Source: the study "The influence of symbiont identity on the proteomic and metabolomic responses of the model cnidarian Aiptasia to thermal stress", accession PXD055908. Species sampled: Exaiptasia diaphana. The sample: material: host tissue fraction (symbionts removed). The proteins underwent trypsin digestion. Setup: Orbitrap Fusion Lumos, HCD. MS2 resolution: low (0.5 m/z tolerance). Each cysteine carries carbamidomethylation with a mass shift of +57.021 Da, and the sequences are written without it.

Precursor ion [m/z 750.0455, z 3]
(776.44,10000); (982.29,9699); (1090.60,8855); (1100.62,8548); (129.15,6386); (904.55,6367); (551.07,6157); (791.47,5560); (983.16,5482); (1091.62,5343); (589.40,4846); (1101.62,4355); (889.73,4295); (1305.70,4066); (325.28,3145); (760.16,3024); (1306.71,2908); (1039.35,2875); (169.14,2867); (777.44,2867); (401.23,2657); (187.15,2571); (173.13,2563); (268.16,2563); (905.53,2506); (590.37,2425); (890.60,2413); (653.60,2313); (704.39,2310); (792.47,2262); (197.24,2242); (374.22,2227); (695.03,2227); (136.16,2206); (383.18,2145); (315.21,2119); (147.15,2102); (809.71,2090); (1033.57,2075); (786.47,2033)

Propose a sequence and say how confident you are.
ATLGQCVNVSKGEISDAEITR
Reliability: 0.99

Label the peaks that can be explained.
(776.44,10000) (?); (982.29,9699) (y18^2); (1090.60,8855) (y10); (1100.62,8548) (?); (129.15,6386) (?); (904.55,6367) (y8); (551.07,6157) (?); (791.47,5560) (y7); (983.16,5482) (?); (1091.62,5343) (y10 iso1); (589.40,4846) (y5); (1101.62,4355) (?); (889.73,4295) (y16^2); (1305.70,4066) (y12); (325.28,3145) (b4-H2O); (760.16,3024) (y14^2); (1306.71,2908) (y12 iso1); (1039.35,2875) (?); (169.14,2867) (?); (777.44,2867) (?); (401.23,2657) (?); (187.15,2571) (?); (173.13,2563) (b2); (268.16,2563) (b3-H2O); (905.53,2506) (y8 iso1); (590.37,2425) (y5 iso1); (890.60,2413) (?); (653.60,2313) (y12^2); (704.39,2310) (y6); (792.47,2262) (y7 iso1); (197.24,2242) (?); (374.22,2227) (?); (695.03,2227) (?); (136.16,2206) (?); (383.18,2145) (?); (315.21,2119) (a4); (147.15,2102) (?); (809.71,2090) (y15^2); (1033.57,2075) (y9); (786.47,2033) (?)